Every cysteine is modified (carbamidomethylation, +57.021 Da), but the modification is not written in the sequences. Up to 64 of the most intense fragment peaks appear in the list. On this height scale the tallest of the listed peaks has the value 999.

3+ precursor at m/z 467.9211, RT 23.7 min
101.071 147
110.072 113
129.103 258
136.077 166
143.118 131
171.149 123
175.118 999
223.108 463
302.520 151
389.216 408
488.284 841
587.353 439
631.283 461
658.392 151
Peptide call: SYKHDIAVVVDR (very strong, 99%)
Modified residues: none
Error: +0.2 ppm
Intensity explained: 83%
Cleavages seen: 6 of 11
Assignments: 110.072 is immonium H, 136.077 is immonium Y, 175.118 is y1, 223.108 is a2, 389.216 is y3, 488.284 is y4, 587.353 is y5, 631.283 is b5, 658.392 is y6

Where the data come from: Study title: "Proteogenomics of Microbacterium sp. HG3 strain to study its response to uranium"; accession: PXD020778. Species of origin: Microbacterium sp. The proteins underwent trypsin digestion. Spectra were acquired on Q Exactive HF.